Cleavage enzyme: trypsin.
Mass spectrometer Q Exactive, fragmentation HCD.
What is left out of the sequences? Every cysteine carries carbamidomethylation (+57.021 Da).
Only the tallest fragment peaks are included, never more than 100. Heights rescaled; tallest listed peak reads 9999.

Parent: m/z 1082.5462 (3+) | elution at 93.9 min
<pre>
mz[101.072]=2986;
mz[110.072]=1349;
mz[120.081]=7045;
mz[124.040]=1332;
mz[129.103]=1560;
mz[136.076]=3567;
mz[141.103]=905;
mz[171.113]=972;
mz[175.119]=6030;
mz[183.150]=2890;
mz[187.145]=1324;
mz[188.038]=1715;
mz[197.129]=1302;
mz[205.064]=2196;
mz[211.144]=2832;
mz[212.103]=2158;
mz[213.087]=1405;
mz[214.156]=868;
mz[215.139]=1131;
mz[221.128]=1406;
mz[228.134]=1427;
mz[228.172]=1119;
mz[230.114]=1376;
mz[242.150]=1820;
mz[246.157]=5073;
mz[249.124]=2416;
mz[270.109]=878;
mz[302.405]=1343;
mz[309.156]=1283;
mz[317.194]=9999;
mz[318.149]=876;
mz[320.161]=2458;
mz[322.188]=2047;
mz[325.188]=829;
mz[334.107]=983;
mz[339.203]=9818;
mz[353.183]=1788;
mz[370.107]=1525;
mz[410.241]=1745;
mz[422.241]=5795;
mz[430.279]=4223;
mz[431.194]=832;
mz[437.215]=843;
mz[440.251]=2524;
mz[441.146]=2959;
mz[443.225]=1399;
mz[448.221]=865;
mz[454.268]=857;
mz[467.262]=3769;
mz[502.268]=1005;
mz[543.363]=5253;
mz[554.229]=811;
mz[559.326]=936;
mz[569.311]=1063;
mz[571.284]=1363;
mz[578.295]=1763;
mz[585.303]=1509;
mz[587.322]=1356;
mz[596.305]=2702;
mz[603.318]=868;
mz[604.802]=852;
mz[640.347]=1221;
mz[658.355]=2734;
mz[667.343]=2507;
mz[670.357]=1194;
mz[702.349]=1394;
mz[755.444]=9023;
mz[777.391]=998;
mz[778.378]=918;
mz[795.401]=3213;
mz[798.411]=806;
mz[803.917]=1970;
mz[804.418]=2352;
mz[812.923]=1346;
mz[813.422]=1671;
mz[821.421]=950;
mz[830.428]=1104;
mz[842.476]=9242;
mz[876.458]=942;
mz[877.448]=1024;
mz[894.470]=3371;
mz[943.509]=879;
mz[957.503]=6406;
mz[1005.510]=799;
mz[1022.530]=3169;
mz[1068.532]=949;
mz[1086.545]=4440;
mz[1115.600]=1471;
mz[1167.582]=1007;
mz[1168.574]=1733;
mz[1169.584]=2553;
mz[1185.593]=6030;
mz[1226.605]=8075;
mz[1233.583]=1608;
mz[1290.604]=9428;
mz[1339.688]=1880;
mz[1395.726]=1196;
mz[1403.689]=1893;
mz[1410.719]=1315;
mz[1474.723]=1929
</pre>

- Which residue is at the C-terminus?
  Arginine [R].

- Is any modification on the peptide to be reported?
  Yes. Present: cyclisation to pyroglutamate on the N-terminus, a diglycine remnant of ubiquitin on K3 and oxidation on M18.

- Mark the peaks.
    317.194 y3
  339.203 internal-PLQ
  1290.604 y12
  842.476 y8
  755.444 y7
  1226.605 y12-CH4SO
  120.081 imm. F
  957.503 y9
  175.119 y1
  1185.593 b9
  543.363 y5
  246.157 y2
  1086.545 y10
  430.279 y4
  467.262 b3
  136.076 imm. Y
  894.470 b7
  795.401 b6
  1022.530 b8
  101.072 imm. Q
  183.150 internal-PL-CO
  211.144 internal-PL
  658.355 internal-PLQTFA
  596.305 b4
  1169.584 y11-CH4SO
  440.251 internal-PLQT
  667.343 b5
  320.161 internal-TFA
  249.124 internal-TF
  804.418 b13-H2O^2 iso1
  205.064 internal-GM(ox)
  212.103 internal-QT-H2O
  803.917 b13-H2O^2
  1474.723 y14
  1403.689 y13
  1339.688 y13-CH4SO
  242.150 internal-LQ
  578.295 b4-H2O
  1168.574 b9-NH3
  813.422 b13^2 iso1
  1233.583 y11
  228.134 internal-QV
  221.128 internal-TF-CO
  213.087 internal-PD
  443.225 internal-K(gg)EA
  702.349 y13^2
  230.114 internal-QT
  571.284 internal-K(gg)EAQ
  587.322 internal-PLQTF
  812.923 b13^2
  1410.719 y14-CH4SO
  197.129 a2
  1395.726 b11
  877.448 b7-NH3
  1167.582 b9-H2O
  502.268 internal-QYPL
  777.391 b6-H2O
  334.107 internal-GM(ox)E
  171.113 internal-IG
  1068.532 y10-H2O
  876.458 b7-H2O
  778.378 b6-NH3
  318.149 internal-IGM(ox)
  214.156 internal-LQ-CO
  448.221 internal-QTFA
  1005.510 b8-NH3

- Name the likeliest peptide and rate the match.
  (pyro)-QLK(gg)EAQVQYPLQTFAIGM(ox)EDSPDLLAAR [secure, 99%]

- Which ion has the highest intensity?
  The ion at m/z 317.194 is y3, corresponding to the last 3 residues (AAR), charge 1+.